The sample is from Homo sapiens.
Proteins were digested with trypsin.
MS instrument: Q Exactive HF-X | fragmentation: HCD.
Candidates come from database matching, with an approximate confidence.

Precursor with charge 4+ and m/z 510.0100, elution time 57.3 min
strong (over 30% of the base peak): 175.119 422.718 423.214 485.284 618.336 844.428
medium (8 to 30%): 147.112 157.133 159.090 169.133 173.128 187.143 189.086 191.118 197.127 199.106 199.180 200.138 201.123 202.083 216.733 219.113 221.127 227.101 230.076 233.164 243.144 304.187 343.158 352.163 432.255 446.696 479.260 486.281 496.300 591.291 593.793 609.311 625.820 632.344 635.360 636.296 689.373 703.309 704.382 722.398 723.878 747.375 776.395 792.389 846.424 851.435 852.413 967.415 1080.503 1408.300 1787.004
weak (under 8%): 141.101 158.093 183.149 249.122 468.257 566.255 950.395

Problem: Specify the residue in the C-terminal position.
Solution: Arginine, symbol R.

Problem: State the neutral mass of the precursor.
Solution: 2036.011 Da, the result of (m/z minus 1.00728) times 4.

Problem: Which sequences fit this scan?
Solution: LFRFASENDLPEWKER
Estimated confidence: near certain

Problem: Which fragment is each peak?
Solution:
- y1, 175.119
- y3, 432.255
- y4, 618.336
- y5, 747.375
- y6, 844.428
- y6 2+, 422.718
- y7 2+, 479.260
- y9 2+, 593.793
- b5, 635.360
- b6, 722.398
- b7, 851.435
- b9, 1080.503
- y1-NH3, 158.093
- b6-H2O, 704.382
- a2, 233.164
- internal-NDL, 343.158
- imm(W), 159.090

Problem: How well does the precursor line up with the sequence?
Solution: The error is -0.3 ppm, given a calculated m/z of 510.0102.

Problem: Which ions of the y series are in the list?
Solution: y1, y3, y4, y5, y6, y7 and y9.

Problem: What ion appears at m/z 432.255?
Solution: The peak at m/z 432.255 is the ion y3, which here means the last 3 residues (KER), charge 1+.